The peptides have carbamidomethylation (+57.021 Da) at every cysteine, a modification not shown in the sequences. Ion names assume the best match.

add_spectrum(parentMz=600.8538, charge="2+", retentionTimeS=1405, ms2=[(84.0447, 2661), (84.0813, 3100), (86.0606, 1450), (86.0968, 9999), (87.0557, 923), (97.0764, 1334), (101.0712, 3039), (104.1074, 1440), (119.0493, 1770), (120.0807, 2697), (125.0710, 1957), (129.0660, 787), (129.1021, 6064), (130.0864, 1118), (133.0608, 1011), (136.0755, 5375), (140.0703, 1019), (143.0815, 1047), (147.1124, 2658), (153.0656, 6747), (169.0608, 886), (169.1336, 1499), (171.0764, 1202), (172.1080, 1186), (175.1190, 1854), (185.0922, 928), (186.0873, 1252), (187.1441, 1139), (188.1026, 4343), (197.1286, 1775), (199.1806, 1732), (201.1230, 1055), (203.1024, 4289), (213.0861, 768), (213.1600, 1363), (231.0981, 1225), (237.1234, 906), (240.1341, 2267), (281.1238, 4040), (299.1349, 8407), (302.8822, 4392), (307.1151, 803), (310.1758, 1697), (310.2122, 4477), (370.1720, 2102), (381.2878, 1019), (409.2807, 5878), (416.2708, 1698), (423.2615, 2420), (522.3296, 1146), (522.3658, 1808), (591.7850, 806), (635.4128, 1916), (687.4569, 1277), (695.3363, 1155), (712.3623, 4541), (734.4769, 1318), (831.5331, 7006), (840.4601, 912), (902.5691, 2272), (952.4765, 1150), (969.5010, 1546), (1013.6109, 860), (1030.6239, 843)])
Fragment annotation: y1 +K 147.1124, y7 831.5331, y7²⁺ 416.2708, y8 +A 902.5691, y9 +Q 1030.6239, b1 +(ac)-Q 171.0764, b2 +Q 299.1349, b3 +A 370.1720, y1-H2O 129.1021, y1-NH3 130.0864, y9-NH3 1013.6109, b2-H2O 281.1238, a1 143.0815, immonium Q-NH3 84.0447, immonium K-NH3 84.0813, immonium L/I 86.0968, immonium Q 101.0712
Rank 1: (ac)-QQASIISRKK
Certainty: 25%
Could also be: anything else 75%

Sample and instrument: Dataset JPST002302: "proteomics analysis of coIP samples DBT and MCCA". In terms of species, the sample is from Mus musculus. Experimental condition: treatment: IgG control pull-down. The peptides result from digestion with trypsin. MS2 spectra: HCD, acquired on Q Exactive.